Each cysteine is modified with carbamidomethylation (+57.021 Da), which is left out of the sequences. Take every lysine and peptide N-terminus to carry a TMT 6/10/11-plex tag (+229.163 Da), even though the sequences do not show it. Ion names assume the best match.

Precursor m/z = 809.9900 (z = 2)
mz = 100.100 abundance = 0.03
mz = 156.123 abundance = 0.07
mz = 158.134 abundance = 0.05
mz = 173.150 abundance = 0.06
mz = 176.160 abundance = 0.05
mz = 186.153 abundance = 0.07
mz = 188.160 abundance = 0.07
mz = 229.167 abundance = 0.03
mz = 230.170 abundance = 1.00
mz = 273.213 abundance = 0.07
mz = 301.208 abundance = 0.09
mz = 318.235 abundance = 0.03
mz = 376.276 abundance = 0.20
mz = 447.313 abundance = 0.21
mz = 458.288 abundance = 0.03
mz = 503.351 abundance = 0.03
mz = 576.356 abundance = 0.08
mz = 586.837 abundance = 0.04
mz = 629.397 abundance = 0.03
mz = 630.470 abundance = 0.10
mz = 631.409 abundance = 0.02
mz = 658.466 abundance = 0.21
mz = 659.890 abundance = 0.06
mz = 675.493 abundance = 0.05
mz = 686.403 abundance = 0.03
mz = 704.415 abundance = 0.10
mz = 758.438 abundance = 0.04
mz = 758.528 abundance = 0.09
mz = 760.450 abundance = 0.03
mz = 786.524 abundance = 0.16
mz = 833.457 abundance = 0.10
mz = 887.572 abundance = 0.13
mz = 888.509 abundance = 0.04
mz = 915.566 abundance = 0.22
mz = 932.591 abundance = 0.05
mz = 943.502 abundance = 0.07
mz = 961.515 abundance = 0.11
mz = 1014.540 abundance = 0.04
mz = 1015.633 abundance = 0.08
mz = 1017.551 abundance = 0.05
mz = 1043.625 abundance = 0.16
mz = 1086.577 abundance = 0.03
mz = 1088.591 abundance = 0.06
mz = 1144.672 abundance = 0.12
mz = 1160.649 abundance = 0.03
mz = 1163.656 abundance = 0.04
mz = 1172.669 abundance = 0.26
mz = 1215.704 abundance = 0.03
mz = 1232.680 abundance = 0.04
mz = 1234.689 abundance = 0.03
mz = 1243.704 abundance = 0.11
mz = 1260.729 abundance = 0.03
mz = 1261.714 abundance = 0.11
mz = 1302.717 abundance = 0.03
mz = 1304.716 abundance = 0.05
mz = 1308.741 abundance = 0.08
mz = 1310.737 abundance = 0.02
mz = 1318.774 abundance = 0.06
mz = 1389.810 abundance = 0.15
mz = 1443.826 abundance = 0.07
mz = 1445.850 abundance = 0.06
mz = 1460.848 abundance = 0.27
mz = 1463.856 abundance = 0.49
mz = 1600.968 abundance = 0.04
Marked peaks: y1 +K = 376.276, y2 +A = 447.313, y3 +E = 576.356, y4 +Q = 704.415, y5 +E = 833.457, y6 +Q = 961.515, y7 +K = 1318.774, y7^2+ = 659.890, b1 +A = 301.208, b2 +K = 658.466, b3 +Q = 786.524, b4 +E = 915.566, b4^2+ = 458.288, b5 +Q = 1043.625, b6 +E = 1172.669, b6^2+ = 586.837, b7 +A = 1243.704, y4-H2O = 686.403, y6-H2O = 943.502, a1 = 273.213, a2 = 630.470, a3 = 758.528, a4 = 887.572, a5 = 1015.633, a6 = 1144.672, a7 = 1215.704, intact tag = 230.170
Call: AKQEQEAK
Posterior probability: 99%
Other candidates: nothing close
Mods: only the fixed ones; Molecular formula: C62[13C]12H126N15[15N]3O21; Theoretical neutral mass: 1617.9659 Da; Matched intensity: 61%; Bond coverage: 7 of 7; From protein: Lupus La protein (SSB, P05455); Location: 207-214; Measured neutral mass: 1617.965 Da

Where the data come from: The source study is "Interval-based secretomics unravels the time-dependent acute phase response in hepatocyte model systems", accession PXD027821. Origin (species): Homo sapiens. Experimental condition: material: secretome (cell culture supernatant). Peptides were generated by digestion with trypsin. MS/MS acquired on Q Exactive.